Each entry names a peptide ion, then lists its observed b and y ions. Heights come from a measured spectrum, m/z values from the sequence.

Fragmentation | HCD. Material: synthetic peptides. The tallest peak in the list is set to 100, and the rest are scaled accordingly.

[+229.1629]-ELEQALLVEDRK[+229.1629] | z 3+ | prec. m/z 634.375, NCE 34
-----
266.692 (Intensität 100) "y2(2+)"
324.206 (Intensität 46) "y3(2+)"
359.213 (Intensität 22) "b1"
376.276 (Intensität 17) "y1"
388.727 (Intensität 3) "y4(2+)"
438.261 (Intensität 5) "y5(2+)"
472.297 (Intensität 8) "b2"
494.803 (Intensität 5) "y6(2+)"
532.377 (Intensität 8) "y2"
551.345 (Intensität 4) "y7(2+)"
586.864 (Intensität 5) "y8(2+)"
601.339 (Intensität 16) "b3"
647.404 (Intensität 3) "y3"
650.893 (Intensität 17) "y9(2+)"
715.414 (Intensität 11) "y10(2+)"
729.398 (Intensität 13) "b4"
763.425 (Intensität 5) "b11(2+)"
771.956 (Intensität 19) "y11(2+)"
776.446 (Intensität 3) "y4"
800.435 (Intensität 27) "b5"
875.515 (Intensität 4) "y5"
913.519 (Intensität 17) "b6"
988.599 (Intensität 3) "y6"
1026.603 (Intensität 7) "b7"
1101.683 (Intensität 2) "y7"
1125.672 (Intensität 2) "b8"
1172.720 (Intensität 1) "y8"
1254.714 (Intensität 3) "b9"
1369.741 (Intensität 5) "b10"
-----

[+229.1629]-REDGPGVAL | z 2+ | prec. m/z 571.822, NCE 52
-----
132.102 (Intensität 100) "y1"
203.139 (Intensität 29) "y2"
344.185 (Intensität 82) "b4(2+)"
386.271 (Intensität 38) "b1"
392.711 (Intensität 76) "b5(2+)"
421.222 (Intensität 82) "b6(2+)"
515.314 (Intensität 26) "b2"
630.341 (Intensität 97) "b3"
687.362 (Intensität 32) "b4"
784.415 (Intensität 21) "b5"
841.437 (Intensität 50) "b6"
-----

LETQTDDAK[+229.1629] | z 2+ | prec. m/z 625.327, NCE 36
-----
243.134 (Intensität 51) "b2"
344.182 (Intensität 6) "b3"
376.276 (Intensität 53) "y1"
447.313 (Intensität 74) "y2"
562.340 (Intensität 51) "y3"
677.367 (Intensität 62) "y4"
778.414 (Intensität 100) "y5"
906.473 (Intensität 14) "y6"
1007.521 (Intensität 19) "y7"
-----

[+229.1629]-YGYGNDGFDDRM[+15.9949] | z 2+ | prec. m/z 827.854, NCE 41
-----
166.053 (Intensität 13) "y1"
322.154 (Intensität 16) "y2"
393.234 (Intensität 75) "b1"
437.181 (Intensität 19) "y3"
450.255 (Intensität 72) "b2"
613.318 (Intensität 60) "b3"
670.340 (Intensität 37) "b4"
745.331 (Intensität 4) "b11(2+)"
784.383 (Intensität 39) "b5"
899.410 (Intensität 100) "b6"
956.431 (Intensität 39) "b7"
1103.500 (Intensität 12) "b8"
1218.526 (Intensität 33) "b9"
1333.553 (Intensität 30) "b10"
-----

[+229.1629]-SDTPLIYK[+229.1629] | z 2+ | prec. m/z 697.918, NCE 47
-----
317.202 (Intensität 25) "b1"
376.276 (Intensität 51) "y1"
432.229 (Intensität 100) "b2"
533.277 (Intensität 29) "b3"
539.339 (Intensität 34) "y2"
630.330 (Intensität 8) "b4"
652.423 (Intensität 14) "y3"
743.414 (Intensität 31) "b5"
856.498 (Intensität 5) "b6"
862.560 (Intensität 5) "y5"
-----

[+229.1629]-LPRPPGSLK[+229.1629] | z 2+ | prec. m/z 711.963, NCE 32
-----
343.254 (Intensität 67) "b1"
376.276 (Intensität 33) "y1"
540.840 (Intensität 67) "y8(2+)"
596.408 (Intensität 33) "b3"
827.519 (Intensität 100) "y6"
1080.673 (Intensität 33) "y8"
-----

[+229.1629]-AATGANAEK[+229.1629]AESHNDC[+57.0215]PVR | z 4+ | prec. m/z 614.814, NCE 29
-----
175.119 (Intensität 24) "y1"
301.207 (Intensität 6) "b1"
371.240 (Intensität 15) "y3"
372.244 (Intensität 8) "b2"
380.674 (Intensität 2) "y6(2+)"
449.203 (Intensität 35) "y7(2+)"
473.292 (Intensität 9) "b3"
492.719 (Intensität 59) "y8(2+)"
514.595 (Intensität 8) "y11(3+)"
530.314 (Intensität 34) "b4"
531.271 (Intensität 55) "y4"
566.305 (Intensität 25) "b13(3+)"
581.288 (Intensität 5) "y13(3+)"
592.759 (Intensität 5) "y10(2+)"
601.351 (Intensität 43) "b5"
604.320 (Intensität 48) "b14(3+)"
619.302 (Intensität 11) "y14(3+)"
636.869 (Intensität 22) "b9(2+)"
642.662 (Intensität 64) "b15(3+)"
646.298 (Intensität 38) "y5"
672.388 (Intensität 23) "b10(2+)"
695.671 (Intensität 6) "y17(3+)"
696.006 (Intensität 29) "b16(3+)"
715.394 (Intensität 26) "b6"
719.350 (Intensität 5) "y18(3+)"
736.909 (Intensität 100) "b11(2+)"
760.341 (Intensität 83) "y6"
780.425 (Intensität 68) "b12(2+)"
786.431 (Intensität 7) "b7"
835.910 (Intensität 27) "y12(2+)"
848.955 (Intensität 7) "b13(2+)"
871.428 (Intensität 22) "y13(2+)"
897.400 (Intensität 17) "y7"
915.473 (Intensität 8) "b8"
928.450 (Intensität 12) "y14(2+)"
963.490 (Intensität 3) "b15(2+)"
963.968 (Intensität 3) "y15(2+)"
984.432 (Intensität 23) "y8"
992.479 (Intensität 3) "y16(2+)"
1113.474 (Intensität 10) "y9"
1184.511 (Intensität 8) "y10"
-----

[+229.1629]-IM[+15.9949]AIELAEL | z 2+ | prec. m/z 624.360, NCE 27
-----
132.102 (Intensität 6) "y1"
261.145 (Intensität 13) "y2"
332.182 (Intensität 6) "y3"
343.254 (Intensität 13) "b1"
445.266 (Intensität 2) "y4"
561.327 (Intensität 5) "b3"
674.411 (Intensität 20) "b4"
803.453 (Intensität 100) "b5"
916.538 (Intensität 53) "b6"
987.575 (Intensität 53) "b7"
1116.617 (Intensität 13) "b8"
-----

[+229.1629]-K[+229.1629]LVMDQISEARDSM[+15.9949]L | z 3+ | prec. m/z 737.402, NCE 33
-----
294.218 (Intensität 8) "b1(2+)"
350.760 (Intensität 21) "b2(2+)"
400.294 (Intensität 38) "b3(2+)"
465.814 (Intensität 15) "b4(2+)"
523.328 (Intensität 100) "b5(2+)"
587.357 (Intensität 44) "b6(2+)"
643.899 (Intensität 21) "b7(2+)"
687.415 (Intensität 8) "b8(2+)"
708.334 (Intensität 6) "y6"
751.936 (Intensität 10) "b9(2+)"
787.455 (Intensität 4) "b10(2+)"
924.409 (Intensität 8) "y8"
1037.493 (Intensität 2) "y9"
1045.648 (Intensität 2) "b5"
1165.552 (Intensität 4) "y10"
-----

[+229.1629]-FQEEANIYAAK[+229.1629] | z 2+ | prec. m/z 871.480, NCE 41
-----
376.276 (Intensität 56) "y1"
377.239 (Intensität 65) "b1"
447.313 (Intensität 45) "y2"
505.297 (Intensität 55) "b2"
518.350 (Intensität 39) "y3"
634.340 (Intensität 56) "b3"
681.413 (Intensität 37) "y4"
763.382 (Intensität 75) "b4"
794.497 (Intensität 10) "y5"
834.419 (Intensität 47) "b5"
908.540 (Intensität 7) "y6"
948.462 (Intensität 100) "b6"
979.577 (Intensität 5) "y7"
1061.547 (Intensität 25) "b7"
1108.620 (Intensität 3) "y8"
1224.610 (Intensität 10) "b8"
1237.663 (Intensität 2) "y9"
1295.647 (Intensität 5) "b9"
1366.684 (Intensität 2) "b10"
-----

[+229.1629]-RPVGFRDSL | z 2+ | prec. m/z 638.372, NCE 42
-----
132.102 (Intensität 7) "y1"
219.134 (Intensität 9) "y2"
386.271 (Intensität 53) "b1"
393.745 (Intensität 3) "b5(2+)"
471.795 (Intensität 23) "b6(2+)"
490.262 (Intensität 6) "y4"
529.309 (Intensität 42) "b7(2+)"
572.825 (Intensität 24) "b8(2+)"
639.414 (Intensität 3) "b4"
694.352 (Intensität 8) "y6"
786.482 (Intensität 10) "b5"
793.420 (Intensität 5) "y7"
890.473 (Intensität 100) "y8"
1057.610 (Intensität 2) "b7"
-----